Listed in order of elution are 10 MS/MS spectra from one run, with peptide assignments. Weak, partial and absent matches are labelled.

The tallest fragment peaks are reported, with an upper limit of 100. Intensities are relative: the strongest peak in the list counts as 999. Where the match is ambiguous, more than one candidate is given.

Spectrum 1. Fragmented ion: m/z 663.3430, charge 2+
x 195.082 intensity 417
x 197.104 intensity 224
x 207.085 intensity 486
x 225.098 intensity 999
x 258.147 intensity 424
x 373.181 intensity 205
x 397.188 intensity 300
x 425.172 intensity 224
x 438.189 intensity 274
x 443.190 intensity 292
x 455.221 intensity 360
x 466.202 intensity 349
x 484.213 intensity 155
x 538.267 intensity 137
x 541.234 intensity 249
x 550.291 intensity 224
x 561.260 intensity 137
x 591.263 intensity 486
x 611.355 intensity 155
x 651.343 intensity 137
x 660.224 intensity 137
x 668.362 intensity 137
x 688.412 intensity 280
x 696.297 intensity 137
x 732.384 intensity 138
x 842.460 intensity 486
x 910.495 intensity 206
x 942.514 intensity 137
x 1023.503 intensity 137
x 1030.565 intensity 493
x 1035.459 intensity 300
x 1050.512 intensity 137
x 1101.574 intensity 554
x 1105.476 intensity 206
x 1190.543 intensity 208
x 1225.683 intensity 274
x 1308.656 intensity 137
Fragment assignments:
- y(6), 688.412
- y(8) +PG, 842.460
- y(10) +TS, 1030.565
- y(11) +A, 1101.574
- b(2) +SH, 225.098
- b(4) +AT, 397.188
- b(5) +S, 484.213
- y(2)-NH3, 258.147
- b(2)-H2O, 207.085
- b(5)-H2O, 466.202
- a(2), 197.104
- int. PGSNV, 455.221
Rank 1: SHATSPGSNVIQK
Posterior probability: 90%
Close rivals: n/a
Calculated mass: 1324.6735 Da
Share of listed intensity explained: 49%
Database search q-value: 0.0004
Protein: Centrosomal protein of 85 kDa (Cep85, Q8BMK0)
Protein positions: 12-24
Measured neutral mass: 1324.671 Da

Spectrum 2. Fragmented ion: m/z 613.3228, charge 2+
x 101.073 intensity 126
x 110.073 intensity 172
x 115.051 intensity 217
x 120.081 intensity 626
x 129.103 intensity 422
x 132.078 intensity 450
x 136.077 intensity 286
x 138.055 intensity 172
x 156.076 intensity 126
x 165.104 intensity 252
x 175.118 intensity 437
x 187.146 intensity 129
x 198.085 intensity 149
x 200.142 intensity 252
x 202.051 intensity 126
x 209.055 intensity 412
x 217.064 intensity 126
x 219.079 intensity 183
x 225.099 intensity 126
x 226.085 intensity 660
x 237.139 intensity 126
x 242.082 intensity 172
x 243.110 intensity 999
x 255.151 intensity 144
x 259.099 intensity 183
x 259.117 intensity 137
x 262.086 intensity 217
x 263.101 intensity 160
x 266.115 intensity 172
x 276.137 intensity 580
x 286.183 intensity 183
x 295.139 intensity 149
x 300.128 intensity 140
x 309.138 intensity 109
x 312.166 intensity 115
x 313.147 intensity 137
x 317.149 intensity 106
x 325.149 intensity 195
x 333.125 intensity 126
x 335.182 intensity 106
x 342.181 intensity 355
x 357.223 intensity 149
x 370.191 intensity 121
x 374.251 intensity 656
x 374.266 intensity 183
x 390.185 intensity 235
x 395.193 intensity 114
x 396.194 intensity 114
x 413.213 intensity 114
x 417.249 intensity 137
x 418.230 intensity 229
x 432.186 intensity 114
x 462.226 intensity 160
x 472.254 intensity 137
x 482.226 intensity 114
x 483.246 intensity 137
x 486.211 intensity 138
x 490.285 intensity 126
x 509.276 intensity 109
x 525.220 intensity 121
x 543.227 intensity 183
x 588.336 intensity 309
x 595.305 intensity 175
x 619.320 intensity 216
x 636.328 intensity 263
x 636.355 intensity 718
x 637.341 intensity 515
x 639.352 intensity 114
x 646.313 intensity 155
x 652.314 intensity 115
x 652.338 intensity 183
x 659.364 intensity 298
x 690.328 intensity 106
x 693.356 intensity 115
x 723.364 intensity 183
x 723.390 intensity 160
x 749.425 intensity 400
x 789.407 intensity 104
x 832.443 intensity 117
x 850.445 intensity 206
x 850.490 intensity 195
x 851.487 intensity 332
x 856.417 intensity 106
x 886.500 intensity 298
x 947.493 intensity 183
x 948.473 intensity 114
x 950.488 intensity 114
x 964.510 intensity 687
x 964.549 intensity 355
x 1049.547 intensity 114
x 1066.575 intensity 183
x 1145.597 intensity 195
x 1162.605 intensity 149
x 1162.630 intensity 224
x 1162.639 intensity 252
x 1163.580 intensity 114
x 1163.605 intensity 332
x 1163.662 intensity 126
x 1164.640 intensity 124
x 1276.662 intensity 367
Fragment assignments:
- y(3) +TM[Oxidation]K, 395.193
- y(4) +S, 482.226
- y(5) +L, 595.305
- y(6) +G, 652.338
- y(7) +A, 723.364
- y(9) +NI, 950.488
- b(2) +FQ, 276.137
- b(3) +N, 390.185
- y(1)-H2O, 129.103
- y(4)-CH4SO, 418.230
- y(6)-CH4SO, 588.336
- y(7)-CH4SO, 659.364
- y(9)-CH4SO, 886.500
- imm. F, 120.081
Rank 1: FQNIAGLSTM[Oxidation]K
Posterior probability: 90%
Close rivals: n/a
Calculated mass: 1224.6173 Da
Share of listed intensity explained: 17%
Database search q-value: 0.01
Protein: Structural maintenance of chromosomes protein 6 (Smc6, Q924W5)
Protein positions: 264-274
Measured neutral mass: 1224.631 Da

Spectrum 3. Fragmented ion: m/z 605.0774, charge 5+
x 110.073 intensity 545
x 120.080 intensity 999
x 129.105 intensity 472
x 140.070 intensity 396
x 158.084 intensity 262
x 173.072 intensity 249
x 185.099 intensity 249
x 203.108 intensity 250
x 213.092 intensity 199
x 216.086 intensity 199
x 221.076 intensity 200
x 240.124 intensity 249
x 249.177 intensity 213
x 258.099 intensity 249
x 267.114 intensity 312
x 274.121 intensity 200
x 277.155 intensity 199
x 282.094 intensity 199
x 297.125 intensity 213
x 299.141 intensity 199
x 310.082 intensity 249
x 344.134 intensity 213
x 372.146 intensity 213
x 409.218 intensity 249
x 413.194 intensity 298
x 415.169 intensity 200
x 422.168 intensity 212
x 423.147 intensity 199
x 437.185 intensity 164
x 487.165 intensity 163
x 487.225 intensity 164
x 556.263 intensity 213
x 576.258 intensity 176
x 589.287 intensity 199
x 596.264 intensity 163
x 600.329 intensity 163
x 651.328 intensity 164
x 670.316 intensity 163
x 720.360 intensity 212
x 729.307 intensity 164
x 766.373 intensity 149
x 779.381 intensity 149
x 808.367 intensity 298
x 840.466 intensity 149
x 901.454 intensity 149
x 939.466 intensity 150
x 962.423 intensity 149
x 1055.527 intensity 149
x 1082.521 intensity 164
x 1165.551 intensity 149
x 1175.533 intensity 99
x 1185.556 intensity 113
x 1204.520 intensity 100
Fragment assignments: -
Rank 1: unknown
Measured neutral mass: 3020.351 Da

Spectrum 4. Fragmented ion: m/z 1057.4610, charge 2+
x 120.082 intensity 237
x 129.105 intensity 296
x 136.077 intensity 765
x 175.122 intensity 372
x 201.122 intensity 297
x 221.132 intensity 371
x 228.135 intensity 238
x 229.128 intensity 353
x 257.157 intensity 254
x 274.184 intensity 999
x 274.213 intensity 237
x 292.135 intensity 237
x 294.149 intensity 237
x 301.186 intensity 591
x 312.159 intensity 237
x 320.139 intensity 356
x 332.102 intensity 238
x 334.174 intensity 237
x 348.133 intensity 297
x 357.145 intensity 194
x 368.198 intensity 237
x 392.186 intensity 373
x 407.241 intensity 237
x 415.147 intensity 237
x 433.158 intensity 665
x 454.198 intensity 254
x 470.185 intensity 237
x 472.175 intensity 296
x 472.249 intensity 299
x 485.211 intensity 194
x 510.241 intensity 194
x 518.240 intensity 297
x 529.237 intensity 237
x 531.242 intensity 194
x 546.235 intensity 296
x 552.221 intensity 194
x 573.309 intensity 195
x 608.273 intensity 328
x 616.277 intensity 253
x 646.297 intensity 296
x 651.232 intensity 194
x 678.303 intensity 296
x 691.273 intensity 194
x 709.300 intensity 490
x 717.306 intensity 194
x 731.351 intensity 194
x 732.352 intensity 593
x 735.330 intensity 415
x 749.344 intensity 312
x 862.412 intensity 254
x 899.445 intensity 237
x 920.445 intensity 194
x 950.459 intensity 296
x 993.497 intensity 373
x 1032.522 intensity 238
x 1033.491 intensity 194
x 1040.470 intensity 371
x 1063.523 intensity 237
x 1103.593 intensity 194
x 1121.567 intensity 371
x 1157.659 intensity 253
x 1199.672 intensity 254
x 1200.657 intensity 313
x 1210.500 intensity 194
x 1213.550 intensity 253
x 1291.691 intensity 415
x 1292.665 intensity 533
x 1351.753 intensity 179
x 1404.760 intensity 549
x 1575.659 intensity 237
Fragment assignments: -
Rank 1: no reliable match
Measured neutral mass: 2112.907 Da

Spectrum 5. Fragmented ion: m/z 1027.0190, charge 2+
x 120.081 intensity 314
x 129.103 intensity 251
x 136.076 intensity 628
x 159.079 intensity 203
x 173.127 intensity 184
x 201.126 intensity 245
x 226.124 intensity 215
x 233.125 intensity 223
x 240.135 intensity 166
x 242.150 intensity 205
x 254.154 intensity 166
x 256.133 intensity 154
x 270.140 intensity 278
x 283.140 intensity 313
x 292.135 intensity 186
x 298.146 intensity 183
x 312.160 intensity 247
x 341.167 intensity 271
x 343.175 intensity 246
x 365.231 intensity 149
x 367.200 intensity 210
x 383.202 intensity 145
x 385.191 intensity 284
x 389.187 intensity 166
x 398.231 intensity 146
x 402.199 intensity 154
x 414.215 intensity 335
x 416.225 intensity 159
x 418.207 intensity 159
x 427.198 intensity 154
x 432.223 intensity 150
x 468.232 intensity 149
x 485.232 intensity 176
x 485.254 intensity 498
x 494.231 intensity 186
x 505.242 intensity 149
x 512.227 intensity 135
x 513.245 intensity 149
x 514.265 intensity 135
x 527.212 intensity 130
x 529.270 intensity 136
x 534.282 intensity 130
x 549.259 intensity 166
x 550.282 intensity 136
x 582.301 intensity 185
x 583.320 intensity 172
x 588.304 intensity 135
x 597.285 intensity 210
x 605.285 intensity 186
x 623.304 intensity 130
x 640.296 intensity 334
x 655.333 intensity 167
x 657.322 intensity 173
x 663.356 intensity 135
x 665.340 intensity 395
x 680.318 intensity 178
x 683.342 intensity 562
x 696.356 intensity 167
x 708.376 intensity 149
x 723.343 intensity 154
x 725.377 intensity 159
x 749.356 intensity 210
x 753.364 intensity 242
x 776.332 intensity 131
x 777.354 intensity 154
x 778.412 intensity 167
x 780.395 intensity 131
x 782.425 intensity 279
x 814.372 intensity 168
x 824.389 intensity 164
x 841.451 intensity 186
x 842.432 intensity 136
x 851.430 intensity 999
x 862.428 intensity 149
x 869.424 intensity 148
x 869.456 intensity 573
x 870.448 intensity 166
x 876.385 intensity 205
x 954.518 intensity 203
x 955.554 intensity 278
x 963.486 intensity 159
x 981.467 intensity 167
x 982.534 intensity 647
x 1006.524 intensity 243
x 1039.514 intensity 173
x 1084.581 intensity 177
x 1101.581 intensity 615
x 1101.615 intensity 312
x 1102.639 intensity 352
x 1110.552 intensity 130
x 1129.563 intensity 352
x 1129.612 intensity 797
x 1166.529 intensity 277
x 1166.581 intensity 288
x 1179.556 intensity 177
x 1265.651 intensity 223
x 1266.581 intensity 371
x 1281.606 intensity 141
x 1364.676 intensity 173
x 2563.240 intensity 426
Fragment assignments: -
Rank 1: unknown
Measured neutral mass: 2052.023 Da

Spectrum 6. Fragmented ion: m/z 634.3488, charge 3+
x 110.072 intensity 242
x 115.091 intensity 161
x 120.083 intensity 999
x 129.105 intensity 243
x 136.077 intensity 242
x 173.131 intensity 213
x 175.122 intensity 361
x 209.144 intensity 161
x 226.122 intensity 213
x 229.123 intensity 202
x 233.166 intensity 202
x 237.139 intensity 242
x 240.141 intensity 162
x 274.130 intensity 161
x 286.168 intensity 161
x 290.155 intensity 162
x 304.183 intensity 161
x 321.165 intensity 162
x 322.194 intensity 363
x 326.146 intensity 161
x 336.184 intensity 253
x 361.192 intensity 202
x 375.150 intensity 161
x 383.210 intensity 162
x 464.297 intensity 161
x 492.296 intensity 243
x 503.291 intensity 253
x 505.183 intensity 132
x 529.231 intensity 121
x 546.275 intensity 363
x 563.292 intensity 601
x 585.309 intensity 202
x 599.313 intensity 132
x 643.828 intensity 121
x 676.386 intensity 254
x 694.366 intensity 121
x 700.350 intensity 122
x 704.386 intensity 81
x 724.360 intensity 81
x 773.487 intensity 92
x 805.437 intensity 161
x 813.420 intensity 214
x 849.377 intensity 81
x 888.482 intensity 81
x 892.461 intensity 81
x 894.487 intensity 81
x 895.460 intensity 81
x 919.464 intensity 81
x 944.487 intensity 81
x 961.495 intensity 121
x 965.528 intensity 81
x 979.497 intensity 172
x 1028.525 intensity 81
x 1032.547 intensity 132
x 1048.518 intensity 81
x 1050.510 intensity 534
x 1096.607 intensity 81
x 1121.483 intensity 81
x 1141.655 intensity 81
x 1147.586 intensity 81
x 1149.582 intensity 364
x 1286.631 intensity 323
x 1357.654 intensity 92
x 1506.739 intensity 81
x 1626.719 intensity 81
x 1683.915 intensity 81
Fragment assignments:
- y(1) +R, 175.122
- y(4) +PQY, 563.292
- y(5) +L, 676.386
- y(7) +SE, 892.461
- y(8) +S, 979.497
- y(9) +A, 1050.510
- y(10) +V, 1149.582
- y(11) +H, 1286.631
- y(11)^2+, 643.828
- y(16)^2+, 894.487
- b(11), 1096.607
- y(4)-NH3, 546.275
- a(2), 233.166
- int. ASSE, 375.150
- imm. H, 110.072
- imm. F, 120.083
- imm. Y, 136.077
Rank 1: LFGILAHVASSELPQYR
Posterior probability: 99%
Close rivals: n/a
Calculated mass: 1900.0207 Da
Share of listed intensity explained: 42%
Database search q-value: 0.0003
Protein: Leucine-rich repeat-containing protein 49 (Lrrc49, Q91YK0)
Protein positions: 543-559
Measured neutral mass: 1900.025 Da

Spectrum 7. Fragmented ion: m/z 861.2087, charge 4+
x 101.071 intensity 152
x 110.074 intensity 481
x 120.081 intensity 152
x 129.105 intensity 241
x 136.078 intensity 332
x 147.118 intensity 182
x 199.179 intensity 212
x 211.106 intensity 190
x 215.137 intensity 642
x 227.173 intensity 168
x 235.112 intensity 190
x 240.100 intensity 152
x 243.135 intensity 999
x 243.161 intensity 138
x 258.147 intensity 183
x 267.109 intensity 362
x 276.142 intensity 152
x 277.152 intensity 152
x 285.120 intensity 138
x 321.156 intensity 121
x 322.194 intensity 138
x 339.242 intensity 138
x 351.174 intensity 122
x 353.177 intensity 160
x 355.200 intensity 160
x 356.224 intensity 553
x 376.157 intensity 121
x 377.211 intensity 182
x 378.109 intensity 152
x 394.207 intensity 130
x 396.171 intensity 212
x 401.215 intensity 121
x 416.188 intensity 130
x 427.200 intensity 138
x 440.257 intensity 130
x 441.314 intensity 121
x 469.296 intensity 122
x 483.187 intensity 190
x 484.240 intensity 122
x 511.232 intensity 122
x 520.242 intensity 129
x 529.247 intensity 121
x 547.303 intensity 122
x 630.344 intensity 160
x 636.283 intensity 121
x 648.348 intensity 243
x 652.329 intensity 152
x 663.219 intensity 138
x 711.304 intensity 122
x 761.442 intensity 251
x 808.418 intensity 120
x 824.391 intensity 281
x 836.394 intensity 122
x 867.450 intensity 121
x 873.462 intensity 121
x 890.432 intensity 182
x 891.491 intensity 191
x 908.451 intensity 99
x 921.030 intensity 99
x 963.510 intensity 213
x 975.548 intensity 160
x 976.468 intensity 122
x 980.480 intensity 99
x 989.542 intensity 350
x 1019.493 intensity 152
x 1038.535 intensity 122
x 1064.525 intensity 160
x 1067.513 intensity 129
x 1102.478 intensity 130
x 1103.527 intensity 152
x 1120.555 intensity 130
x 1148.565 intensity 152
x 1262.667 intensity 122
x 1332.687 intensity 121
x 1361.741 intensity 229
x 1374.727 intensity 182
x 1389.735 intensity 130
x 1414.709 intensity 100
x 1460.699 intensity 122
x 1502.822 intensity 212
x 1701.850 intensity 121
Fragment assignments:
- y(5), 547.303
- y(6) +T, 648.348
- y(7) +I, 761.442
- y(9) +VE, 989.542
- y(17)^3+, 652.329
- b(2) +IE, 243.135
- b(4) +LL, 469.296
- b(8), 975.548
- b(11) +QDR, 1374.727
- y(6)-H2O, 630.344
- b(22)-NH3^2+, 1332.687
- a(2), 215.137
- imm. Q, 101.071
Rank 1: IELLLQQHQDRIEQLISEHEVEITGLTEK
Posterior probability: 90%
Close rivals: n/a
Calculated mass: 3440.8151 Da
Share of listed intensity explained: 25%
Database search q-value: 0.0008
Protein: Coiled-coil domain-containing protein 158 (Ccdc158, Q8CDI6)
Protein positions: 257-285
Measured neutral mass: 3440.806 Da

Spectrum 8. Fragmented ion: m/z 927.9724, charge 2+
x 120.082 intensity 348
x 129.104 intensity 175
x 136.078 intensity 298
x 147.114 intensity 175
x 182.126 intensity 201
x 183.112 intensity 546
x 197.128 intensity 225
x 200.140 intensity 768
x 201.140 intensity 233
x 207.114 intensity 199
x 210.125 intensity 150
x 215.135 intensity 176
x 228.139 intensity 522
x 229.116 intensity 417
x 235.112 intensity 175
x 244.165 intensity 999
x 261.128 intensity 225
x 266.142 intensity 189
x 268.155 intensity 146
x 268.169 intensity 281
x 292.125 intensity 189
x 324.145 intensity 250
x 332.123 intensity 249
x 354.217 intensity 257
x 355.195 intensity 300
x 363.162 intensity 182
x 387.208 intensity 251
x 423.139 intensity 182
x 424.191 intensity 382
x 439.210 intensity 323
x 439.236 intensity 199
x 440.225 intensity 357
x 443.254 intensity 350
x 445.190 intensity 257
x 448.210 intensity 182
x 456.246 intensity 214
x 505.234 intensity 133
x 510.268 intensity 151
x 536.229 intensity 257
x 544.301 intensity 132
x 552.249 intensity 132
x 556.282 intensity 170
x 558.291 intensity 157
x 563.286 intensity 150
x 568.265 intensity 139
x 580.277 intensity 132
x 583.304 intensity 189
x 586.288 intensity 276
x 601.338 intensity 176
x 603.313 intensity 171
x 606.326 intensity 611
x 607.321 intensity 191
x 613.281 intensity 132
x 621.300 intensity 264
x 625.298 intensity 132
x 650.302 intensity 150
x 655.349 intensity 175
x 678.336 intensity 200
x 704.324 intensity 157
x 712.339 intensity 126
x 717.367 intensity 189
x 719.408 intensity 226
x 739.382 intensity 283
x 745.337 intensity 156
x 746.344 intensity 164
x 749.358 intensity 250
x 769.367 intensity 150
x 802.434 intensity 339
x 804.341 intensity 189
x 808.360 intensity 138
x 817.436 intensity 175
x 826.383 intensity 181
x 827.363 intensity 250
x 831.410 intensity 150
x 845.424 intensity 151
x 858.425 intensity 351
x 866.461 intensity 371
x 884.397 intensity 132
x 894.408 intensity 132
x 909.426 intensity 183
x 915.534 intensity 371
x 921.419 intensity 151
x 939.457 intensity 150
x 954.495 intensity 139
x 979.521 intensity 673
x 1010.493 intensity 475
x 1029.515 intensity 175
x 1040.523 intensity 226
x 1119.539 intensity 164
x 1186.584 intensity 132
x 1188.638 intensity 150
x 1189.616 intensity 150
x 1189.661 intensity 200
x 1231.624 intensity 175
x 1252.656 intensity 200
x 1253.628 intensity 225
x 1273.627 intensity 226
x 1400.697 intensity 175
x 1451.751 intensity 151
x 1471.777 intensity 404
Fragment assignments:
- y(1) +K, 147.114
- y(2) +P, 244.165
- y(4) +AQ, 443.254
- y(5) +Y, 606.326
- y(6) +L, 719.408
- y(8) +LM[Oxidation], 979.521
- y(10) +C[Carbamidomethyl]I, 1252.656
- b(4), 456.246
- b(5) +F, 603.313
- y(1)-H2O, 129.104
- y(3)-NH3, 355.195
- y(8)-CH4SO, 915.534
- y(10)-CH4SO, 1188.638
- y(12)-NH3^2+, 749.358
- b(2)-H2O, 210.125
- b(5)-NH3, 586.288
- b(6)-H2O, 745.337
- b(7)-H2O, 858.425
- b(9)-NH3, 1119.539
- b(10)-H2O, 1231.624
- a(2), 200.140
- int. C[Carbamidomethyl]IL, 387.208
- int. M[Oxidation]LY, 424.191
- imm. F, 120.082
- imm. Y, 136.078
Rank 1: QVLDFC[Carbamidomethyl]ILM[Oxidation]LYAQPK
Posterior probability: 99%
Close rivals: n/a
Calculated mass: 1853.9420 Da
Share of listed intensity explained: 34%
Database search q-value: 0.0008
Protein: Alpha-1,3-mannosyl-glycoprotein 4-beta-N-acetylglucosaminyltransferase-like protein MGAT4D (Mgat4d, Q9D4R2)
Protein positions: 231-245
Measured neutral mass: 1853.930 Da

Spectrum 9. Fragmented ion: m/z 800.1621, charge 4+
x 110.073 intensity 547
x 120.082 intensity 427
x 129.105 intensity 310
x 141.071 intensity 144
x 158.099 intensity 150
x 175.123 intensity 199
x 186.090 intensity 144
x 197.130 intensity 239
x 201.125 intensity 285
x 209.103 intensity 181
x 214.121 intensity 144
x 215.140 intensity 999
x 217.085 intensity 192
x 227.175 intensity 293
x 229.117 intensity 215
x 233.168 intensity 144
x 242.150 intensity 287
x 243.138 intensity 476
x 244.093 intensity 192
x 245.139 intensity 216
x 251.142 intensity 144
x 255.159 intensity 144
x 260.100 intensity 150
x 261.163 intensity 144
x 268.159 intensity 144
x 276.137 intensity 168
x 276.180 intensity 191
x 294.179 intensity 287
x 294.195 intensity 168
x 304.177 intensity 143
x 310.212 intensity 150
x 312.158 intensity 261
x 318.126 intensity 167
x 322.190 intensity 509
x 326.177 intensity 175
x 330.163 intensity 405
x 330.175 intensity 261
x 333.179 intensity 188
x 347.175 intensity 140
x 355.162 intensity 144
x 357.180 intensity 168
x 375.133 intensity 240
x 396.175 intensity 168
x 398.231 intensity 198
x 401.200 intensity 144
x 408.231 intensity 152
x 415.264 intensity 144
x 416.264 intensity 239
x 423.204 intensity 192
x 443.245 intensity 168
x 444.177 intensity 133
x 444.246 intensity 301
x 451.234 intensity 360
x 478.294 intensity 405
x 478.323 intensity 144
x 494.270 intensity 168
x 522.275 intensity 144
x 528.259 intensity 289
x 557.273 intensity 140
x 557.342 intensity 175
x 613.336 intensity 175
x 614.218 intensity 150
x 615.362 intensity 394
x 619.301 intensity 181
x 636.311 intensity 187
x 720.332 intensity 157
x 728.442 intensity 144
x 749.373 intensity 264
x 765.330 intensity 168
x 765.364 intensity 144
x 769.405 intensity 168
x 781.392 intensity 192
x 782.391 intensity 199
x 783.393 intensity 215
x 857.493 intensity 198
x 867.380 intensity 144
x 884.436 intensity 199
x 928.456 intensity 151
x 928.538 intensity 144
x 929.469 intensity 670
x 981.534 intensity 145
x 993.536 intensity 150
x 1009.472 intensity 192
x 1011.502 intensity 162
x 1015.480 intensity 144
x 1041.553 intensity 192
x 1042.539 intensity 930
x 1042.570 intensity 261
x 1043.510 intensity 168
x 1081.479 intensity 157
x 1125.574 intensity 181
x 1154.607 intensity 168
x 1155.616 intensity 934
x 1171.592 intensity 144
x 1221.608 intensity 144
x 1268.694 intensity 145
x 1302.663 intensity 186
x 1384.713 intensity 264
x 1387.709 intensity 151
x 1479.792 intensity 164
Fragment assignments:
- y(2) +FK, 294.179
- y(4) +AI, 478.294
- y(5) +H, 615.362
- y(6) +I, 728.442
- y(7) +E, 857.493
- y(8) +A, 928.538
- y(9) +N, 1042.570
- y(10) +E, 1171.592
- y(11) +M, 1302.663
- b(2) +EI, 243.138
- b(5)-H2O, 613.336
- b(10)-H2O, 1221.608
- a(2), 215.140
- int. IHA, 322.190
- int. IDQ, 357.180
- int. DQM, 375.133
- int. AEIH, 451.234
- int. HKDI, 494.270
- int. FHKD, 528.259
- imm. H, 110.073
- imm. F, 120.082
Rank 1: EIIQFHKDIDQMLVNAMENAEIHAIFK
Posterior probability: 90%
Close rivals: n/a
Calculated mass: 3196.6049 Da
Share of listed intensity explained: 29%
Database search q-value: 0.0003
Protein: Coiled-coil domain-containing protein 39 (Ccdc39, Q9D5Y1)
Protein positions: 830-856
Measured neutral mass: 3196.619 Da

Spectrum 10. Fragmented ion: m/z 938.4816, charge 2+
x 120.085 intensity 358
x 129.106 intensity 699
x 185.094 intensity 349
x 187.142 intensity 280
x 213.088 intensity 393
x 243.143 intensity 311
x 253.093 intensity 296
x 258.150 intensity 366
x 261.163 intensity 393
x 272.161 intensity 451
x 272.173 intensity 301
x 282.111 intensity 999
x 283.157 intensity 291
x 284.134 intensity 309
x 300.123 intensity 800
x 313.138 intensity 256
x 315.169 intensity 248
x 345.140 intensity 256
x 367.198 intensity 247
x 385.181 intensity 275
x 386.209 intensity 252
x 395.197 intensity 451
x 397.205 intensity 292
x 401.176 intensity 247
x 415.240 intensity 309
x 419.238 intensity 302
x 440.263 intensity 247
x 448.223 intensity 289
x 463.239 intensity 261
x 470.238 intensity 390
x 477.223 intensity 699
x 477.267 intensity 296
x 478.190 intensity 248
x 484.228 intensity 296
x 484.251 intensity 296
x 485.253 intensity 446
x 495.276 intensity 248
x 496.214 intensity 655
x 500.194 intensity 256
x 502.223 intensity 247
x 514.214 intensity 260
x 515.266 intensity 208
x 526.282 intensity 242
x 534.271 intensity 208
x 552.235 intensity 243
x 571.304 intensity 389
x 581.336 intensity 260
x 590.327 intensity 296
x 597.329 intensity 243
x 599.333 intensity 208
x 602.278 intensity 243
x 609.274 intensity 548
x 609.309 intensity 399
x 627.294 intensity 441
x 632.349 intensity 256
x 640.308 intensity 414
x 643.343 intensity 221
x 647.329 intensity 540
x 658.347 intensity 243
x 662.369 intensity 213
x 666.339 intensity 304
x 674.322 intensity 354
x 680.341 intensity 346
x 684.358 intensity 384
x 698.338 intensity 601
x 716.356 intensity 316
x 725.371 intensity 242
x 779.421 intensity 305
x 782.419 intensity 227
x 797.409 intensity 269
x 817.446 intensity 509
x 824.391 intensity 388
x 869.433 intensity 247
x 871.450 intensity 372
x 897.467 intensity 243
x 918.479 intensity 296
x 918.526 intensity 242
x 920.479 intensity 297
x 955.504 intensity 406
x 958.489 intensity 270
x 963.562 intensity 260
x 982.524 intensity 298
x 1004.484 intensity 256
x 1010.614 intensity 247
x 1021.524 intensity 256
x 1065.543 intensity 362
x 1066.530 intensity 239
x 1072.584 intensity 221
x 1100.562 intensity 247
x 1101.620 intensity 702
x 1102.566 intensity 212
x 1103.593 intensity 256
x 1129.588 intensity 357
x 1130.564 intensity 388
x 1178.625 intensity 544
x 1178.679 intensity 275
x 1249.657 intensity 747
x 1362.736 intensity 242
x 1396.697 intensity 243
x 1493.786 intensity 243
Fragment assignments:
- y(4), 477.223
- y(6) +GL, 647.329
- y(8) +GL, 817.446
- y(9) +T, 918.479
- y(10) +F, 1065.543
- y(11) +L, 1178.625
- y(12) +A, 1249.657
- y(13) +L, 1362.736
- b(5), 514.214
- b(6) +L, 627.294
- b(7) +A, 698.338
- b(9) +LF, 958.489
- y(2)-H2O, 243.143
- b(5)-H2O, 496.214
- b(6)-H2O, 609.274
Rank 1: [Acetyl]-ATPDSLALFTGLGLSENK
Posterior probability: 90%
Close rivals: n/a
Calculated mass: 1874.9626 Da
Share of listed intensity explained: 21%
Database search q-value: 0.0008
Protein: Glutamine--tRNA ligase (Qars1, Q8BML9)
Protein positions: 2-19
Measured neutral mass: 1874.949 Da

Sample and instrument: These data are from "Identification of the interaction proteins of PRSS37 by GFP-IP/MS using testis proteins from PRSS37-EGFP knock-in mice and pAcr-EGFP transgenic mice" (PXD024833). The sample was taken from Mus musculus. Testis lysates immunoprecipitated with anti-GFP mAb magnetic beads; SDS elution, TCA precipitation, reduction/alkylation, trypsin digestion; nanoLC C18 90 min gradient on TripleTOF 5600, IDA mode. Sample details: material: testis; genotype: pAcr-EGFP transgenic; extract: anti-GFP immunoprecipitation. Peptides were produced with trypsin as the protease. The mass spectrometer was TripleTOF 5600.